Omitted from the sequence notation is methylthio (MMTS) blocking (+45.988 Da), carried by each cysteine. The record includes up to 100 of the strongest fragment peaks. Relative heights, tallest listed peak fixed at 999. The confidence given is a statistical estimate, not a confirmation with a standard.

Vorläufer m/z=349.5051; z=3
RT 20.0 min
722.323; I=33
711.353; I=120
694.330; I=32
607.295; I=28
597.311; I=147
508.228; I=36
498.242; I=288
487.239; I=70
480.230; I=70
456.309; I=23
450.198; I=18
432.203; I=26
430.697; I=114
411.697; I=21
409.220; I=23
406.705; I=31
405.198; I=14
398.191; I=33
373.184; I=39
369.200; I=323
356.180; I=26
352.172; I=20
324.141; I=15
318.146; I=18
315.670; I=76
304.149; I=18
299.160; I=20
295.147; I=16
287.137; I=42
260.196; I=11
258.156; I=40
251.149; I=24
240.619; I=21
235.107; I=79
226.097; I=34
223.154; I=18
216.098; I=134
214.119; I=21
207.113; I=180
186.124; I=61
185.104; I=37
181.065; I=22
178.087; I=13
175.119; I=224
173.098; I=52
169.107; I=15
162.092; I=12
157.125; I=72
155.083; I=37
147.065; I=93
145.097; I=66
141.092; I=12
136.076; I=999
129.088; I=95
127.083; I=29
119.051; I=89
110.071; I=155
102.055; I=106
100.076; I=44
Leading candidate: YATNVEGHR
Confidence in the match: very high
PTMs: none
Molecular formula: C44H67N15O15
Calculated mass: 1045.4941 Da
Error: -0.6 ppm
Matched intensity: 71%
Backbone bonds with an ion: 6 of 8
Protein match: Poly [ADP-ribose] polymerase (A0A8V0ZUP5)
Stretches of unproven order: Y1-A2, G7-H8
Ions assigned:
| m/z | ion |
|---|---|
| 136.076 | imm Y |
| 369.200 | y3 |
| 498.242 | y4 |
| 175.119 | y1 |
| 207.113 | a2 |
| 110.071 | imm H |
| 597.311 | y5 |
| 216.098 | TN internal |
| 711.353 | y6 |
| 102.055 | imm E |
| 235.107 | b2 |
| 480.230 | y4-H2O |
| 186.124 | NV-CO internal |
| 287.137 | ATN internal |
| 185.104 | y3++ |
| 398.191 | y7-NH3++ |
| 694.330 | y6-NH3 |
| 406.705 | y7++ |
| 356.180 | y6++ |
| 214.119 | NV internal |
| 240.619 | y4-H2O++ |
| 352.172 | y3-NH3 |
| 299.160 | y5++ |
| 450.198 | b4 |
| 318.146 | b3-H2O |

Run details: Organism: Gallus gallus. Recorded for this sample: strain: specific-pathogen-free White Leghorn; material: spleen; time: 4 days post-infection. The proteins had been digested by trypsin. The mass spectrometer used for acquisition was Q Exactive.